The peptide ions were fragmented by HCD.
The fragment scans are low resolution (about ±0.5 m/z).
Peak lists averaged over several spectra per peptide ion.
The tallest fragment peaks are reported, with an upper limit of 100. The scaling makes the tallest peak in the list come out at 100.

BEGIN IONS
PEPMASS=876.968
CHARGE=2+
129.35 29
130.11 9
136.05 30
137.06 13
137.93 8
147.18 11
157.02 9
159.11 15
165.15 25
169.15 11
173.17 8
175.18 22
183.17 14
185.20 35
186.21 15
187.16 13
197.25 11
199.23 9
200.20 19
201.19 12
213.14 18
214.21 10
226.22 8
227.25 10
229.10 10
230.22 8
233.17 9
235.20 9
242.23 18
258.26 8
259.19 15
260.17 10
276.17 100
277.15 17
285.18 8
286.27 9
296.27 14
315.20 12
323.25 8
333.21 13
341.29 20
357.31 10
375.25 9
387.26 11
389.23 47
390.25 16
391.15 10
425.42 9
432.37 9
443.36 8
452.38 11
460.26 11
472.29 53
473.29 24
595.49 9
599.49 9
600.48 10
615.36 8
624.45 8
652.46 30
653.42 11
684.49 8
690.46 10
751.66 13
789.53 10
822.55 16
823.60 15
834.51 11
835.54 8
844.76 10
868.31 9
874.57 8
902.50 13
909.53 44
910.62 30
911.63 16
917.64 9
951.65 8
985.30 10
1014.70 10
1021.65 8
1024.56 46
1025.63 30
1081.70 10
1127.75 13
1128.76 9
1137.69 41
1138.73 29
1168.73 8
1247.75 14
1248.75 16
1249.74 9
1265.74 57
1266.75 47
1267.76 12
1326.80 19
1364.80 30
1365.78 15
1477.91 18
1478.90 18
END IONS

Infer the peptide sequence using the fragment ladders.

The precursor has m/z 876.968 and charge 2+, which gives a neutral mass of 1751.921 Da.

From the C-terminus, the y series, with water plus one proton (19.018) as its origin:
y1 175.18: +156.16 = R
y3 333.21: +158.03 = a gap, perhaps A + S, or G + T
y4 432.37: +99.16 = V
y5 595.49: +163.12 = Y
y6 652.46: +56.97 = G
y8 822.55: +170.09 = a gap, perhaps A + V, or G + L/I
y9 909.53: +86.98 = S
y10 1024.56: +115.03 = D
y11 1137.69: +113.13 = L/I
y12 1265.74: +128.05 = K/Q
y13 1364.80: +99.06 = V
y14 1477.91: +113.11 = L/I
MH+ minus the last y ion: 275.02 = a gap, perhaps F + K/Q, or K/Q + M(+15.99)

What the steps support is [275.02 Da]LV(K/Q)LDS[170.09 Da]GYV[158.03 Da]R; they leave the rest open. Leu and Ile weigh the same, so both are written L.

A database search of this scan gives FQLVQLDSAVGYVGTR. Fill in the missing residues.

275.02 = FQ (calculated 275.127)
170.09 = AV (calculated 170.106)
158.03 = GT (calculated 158.069)
The whole peptide comes to 1751.921 Da, against 1751.921 measured.

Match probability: 99%
Peaks accounted for: imm(Y) at 136.05, y1 at 175.18, y2-H2O or b2-H2O at 258.26, b2-NH3 or y2-NH3 at 259.19, b2 or y2 at 276.17, y3-H2O at 315.20, y3 at 333.21, b3 at 389.23, b3 13C at 390.25, y4 at 432.37, y5 at 595.49, y6 at 652.46, y6 13C at 653.42, y8 at 822.55, parent-H2O++ at 868.31, y9 at 909.53, y9 13C at 910.62, y10 at 1024.56, y10 13C at 1025.63, y11 at 1137.69, y11 13C at 1138.73, y12-H2O at 1247.75, y12 at 1265.74, y12 13C at 1266.75, y13 at 1364.80, y13 13C at 1365.78, y14 at 1477.91, y14 13C at 1478.90